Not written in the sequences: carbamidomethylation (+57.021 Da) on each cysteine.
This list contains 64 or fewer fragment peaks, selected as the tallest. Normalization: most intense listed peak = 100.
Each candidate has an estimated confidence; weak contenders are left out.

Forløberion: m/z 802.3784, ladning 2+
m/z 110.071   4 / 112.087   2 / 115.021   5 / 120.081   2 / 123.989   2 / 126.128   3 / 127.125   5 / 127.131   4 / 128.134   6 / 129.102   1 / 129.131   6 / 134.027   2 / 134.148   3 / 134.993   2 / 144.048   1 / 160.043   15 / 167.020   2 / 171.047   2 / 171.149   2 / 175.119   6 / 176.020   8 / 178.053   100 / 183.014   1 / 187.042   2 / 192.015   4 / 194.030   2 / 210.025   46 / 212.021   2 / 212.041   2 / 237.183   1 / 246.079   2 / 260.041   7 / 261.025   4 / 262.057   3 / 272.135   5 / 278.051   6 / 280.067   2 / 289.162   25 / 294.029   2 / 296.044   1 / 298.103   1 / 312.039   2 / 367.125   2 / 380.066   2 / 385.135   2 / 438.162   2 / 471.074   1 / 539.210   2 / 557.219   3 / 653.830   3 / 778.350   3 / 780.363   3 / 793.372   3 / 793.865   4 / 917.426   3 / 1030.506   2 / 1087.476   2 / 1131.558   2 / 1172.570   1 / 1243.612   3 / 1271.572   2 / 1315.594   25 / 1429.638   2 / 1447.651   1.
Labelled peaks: 112.087 imm. R-17 | 175.119 y1 | 272.135 y2-17 | 289.162 y2 | 298.103 b3 | 367.125 b4-18 | 385.135 b4 | 438.162 b5-18 | 539.210 b6-18 | 557.219 b6 | 653.830 y11^2+ | 778.350 y6 | 793.372 precursor-18^2+ | 793.865 precursor-17^2+ | 917.426 y7-17 | 1030.506 y8-17 | 1087.476 b10 | 1131.558 y9-17 | 1315.594 b12 | 1429.638 b13
Peptide matches:
- [Gln->pyro-Glu]-QGESATLRCTIDNR	near certain
PTMs: cyclisation to pyroglutamate on the N-terminus
Monoisotopic mass: 1602.7420 Da
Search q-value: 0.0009
Protein: Neurotrimin (Ntm, Q99PJ0)
Residues: 49-62
Taxon: Mus musculus
Measured neutral mass: 1602.742 Da
Residues whose order the peaks leave open: Q1-E3, A5-T6, L7-R8, C9-T10, I11-D12

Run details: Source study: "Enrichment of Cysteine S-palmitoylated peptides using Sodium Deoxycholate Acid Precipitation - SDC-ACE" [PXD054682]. Species listed for the study: Acyrthosiphon pisum and Mus musculus. The study introduces SDC-ACE, an enrichment method for S-palmitoylated peptides based on their co-precipitation with sodium deoxycholate under acidic conditions. It is applied to mouse brain, to six mouse tissues compared by TMTpro labelling, and to brains of diabetic db/db mice versus wild type. Sample details: material: tissue membrane protein fraction (pooled TMT mix of six tissues); tmt channels: kidney, heart, brain, liver, brown adipose tissue, white adipose tissue (2 replicates each), tissue mixture; extract: SDC-ACE enriched de-palmitoylated peptides; method: TMTpro labelling, high pH RP fractionation, Orbitrap Exploris 480, HCD; fraction: high pH fraction 01. Protease for the digest: trypsin. Method used for fragmentation: HCD.